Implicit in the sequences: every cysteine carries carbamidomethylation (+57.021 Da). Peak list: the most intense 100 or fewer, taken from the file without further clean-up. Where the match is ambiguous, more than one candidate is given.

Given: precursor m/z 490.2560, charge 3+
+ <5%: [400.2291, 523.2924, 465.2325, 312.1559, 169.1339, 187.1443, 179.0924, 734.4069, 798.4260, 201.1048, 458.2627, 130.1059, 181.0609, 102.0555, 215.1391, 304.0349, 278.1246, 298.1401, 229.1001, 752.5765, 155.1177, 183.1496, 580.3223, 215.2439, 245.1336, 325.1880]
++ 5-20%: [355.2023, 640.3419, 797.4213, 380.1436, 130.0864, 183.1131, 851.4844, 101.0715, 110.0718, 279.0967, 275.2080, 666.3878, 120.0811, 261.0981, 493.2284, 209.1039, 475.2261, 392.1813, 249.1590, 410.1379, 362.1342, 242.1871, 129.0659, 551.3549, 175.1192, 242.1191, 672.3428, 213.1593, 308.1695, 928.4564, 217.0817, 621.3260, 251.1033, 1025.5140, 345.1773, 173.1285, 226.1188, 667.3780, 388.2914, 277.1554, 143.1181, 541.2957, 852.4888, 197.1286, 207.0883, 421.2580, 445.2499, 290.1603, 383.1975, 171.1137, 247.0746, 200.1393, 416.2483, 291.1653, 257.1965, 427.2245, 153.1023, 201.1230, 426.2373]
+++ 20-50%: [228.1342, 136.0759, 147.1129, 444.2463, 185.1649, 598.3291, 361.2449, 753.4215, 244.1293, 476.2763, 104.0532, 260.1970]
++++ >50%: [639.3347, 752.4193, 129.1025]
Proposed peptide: KDTVPMMDYLKK (confidence 99%)
Modifications: none
Chemical formula: C65H109N15O19S2
Calculated mass: 1467.7466 Da
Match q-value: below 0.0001
Observed mass: 1467.746 Da
Labelled peaks: 147.1129 (y1), 275.2080 (y2), 388.2914 (y3), 551.3549 (y4), 666.3878 (y5), 797.4213 (y6), 928.4564 (y7), 1025.5140 (y8), 244.1293 (b2), 345.1773 (b3), 444.2463 (b4), 541.2957 (b5), 672.3428 (b6), 129.1025 (y1-H2O), 130.0864 (y1-NH3), 257.1965 (y2-H2O), 226.1188 (b2-H2O), 426.2373 (b4-H2O), 427.2245 (b4-NH3), 523.2924 (b5-H2O), 416.2483 (a4), 392.1813 (internal DYL), 410.1379 (internal MDY), 104.0532 (imm M), 136.0759 (imm Y), 130.1059 (y1-H2O isotope), 245.1336 (b2 isotope), 445.2499 (b4 isotope), 798.4260 (y6 isotope)
Likely co-fragmented peptide: GAVLYDTLK, 2+, precursor 490.28. Ions: 129.0659 (b2), 228.1342 (b3), 260.1970 (y2), 361.2449 (y3), 639.3347 (y5), 752.4193 (y6), 851.4844 (y7)

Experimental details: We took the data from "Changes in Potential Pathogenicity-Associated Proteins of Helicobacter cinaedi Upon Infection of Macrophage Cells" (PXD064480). The sample derives from Helicobacter cinaedi CCUG 18818 = ATCC BAA-847. Sample conditions: strain: ATCC BAA-847. The proteins had been digested by trypsin. Run on Q Exactive HF.